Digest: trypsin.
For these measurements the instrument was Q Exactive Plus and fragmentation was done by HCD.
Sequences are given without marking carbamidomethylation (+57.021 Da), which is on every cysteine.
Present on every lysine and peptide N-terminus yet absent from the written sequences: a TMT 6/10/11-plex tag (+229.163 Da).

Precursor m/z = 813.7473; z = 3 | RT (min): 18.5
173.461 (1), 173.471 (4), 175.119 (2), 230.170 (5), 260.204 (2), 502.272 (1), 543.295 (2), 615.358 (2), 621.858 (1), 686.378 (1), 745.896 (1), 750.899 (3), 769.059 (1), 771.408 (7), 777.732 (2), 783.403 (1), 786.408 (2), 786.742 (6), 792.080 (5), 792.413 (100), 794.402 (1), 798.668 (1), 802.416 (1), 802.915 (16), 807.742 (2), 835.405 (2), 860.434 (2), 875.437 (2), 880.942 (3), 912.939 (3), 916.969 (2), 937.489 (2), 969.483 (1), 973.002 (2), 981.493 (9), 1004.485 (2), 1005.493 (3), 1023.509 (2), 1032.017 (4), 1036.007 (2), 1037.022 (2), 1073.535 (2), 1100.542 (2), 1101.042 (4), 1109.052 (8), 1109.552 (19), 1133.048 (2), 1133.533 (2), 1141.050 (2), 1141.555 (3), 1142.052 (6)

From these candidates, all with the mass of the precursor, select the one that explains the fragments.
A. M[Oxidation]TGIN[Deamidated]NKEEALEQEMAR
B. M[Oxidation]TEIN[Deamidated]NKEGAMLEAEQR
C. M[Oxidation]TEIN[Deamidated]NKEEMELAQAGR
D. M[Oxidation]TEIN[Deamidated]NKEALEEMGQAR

Candidate C: M[Oxidation]TEIN[Deamidated]NKEEMELAQAGR.

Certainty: 98%
Peak identities: 175.119 y1 | 502.272 y5 | 615.358 y6 | 875.437 y8 | 1004.485 y9 | 1133.533 y10 | 745.896 y11++ | 802.915 y12++ | 860.434 y13++ | 916.969 y14++ | 981.493 y15++ | 1032.017 y16++ | 835.405 b5 | 912.939 b11++ | 969.483 b12++ | 1133.048 b16++ | 794.402 y12-NH3++ | 1023.509 y16-NH3++ | 543.295 b3-CH4SO | 771.408 b5-CH4SO | 792.413 precursor-CH4SO+++ | 807.742 precursor-H2O+++ | 230.170 tag ion | 1005.493 y9 iso1